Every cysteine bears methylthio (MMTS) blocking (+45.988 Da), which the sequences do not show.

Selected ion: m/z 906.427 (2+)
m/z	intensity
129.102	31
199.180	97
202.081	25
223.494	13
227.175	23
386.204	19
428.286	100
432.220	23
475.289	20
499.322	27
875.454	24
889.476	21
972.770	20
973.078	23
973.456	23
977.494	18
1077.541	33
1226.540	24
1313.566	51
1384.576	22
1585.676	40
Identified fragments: 428.286 [y4], 499.322 [y5], 875.454 [y8], 1077.541 [y10], 1226.540 [y11], 1313.566 [y12], 1585.676 [y15], 227.175 [b2], 1384.576 [b13], 129.102 [y1-H2O], 199.180 [a2], 202.081 [int. SN], 386.204 [int. ISNA]
Proposed peptide: IISNASCTTNCLAPLAK
Match probability: 0.90
Modifications: only the fixed ones; Formula: C74H130N20O24S4; Theoretical neutral mass: 1810.8450 Da; Intensity explained: 76%; Bonds covered: 7 of 16; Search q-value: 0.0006; Protein: Glyceraldehyde-3-phosphate dehydrogenase (GAPDH, P04406); Protein's organism: Homo sapiens; Precursor neutral mass: 1810.839 Da

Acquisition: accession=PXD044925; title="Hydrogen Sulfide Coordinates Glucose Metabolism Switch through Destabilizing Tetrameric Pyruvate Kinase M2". Species of origin: Homo sapiens. Recorded for this sample: strain: MDA-MB-231; material: cell lysate; treatment: sodium hydrosulfide (NaHS); dose: 100 nM for 30 min; extract: anti-PKM2 immunoprecipitation. Enzyme used for proteolysis: trypsin. The spectra were recorded with HCD fragmentation.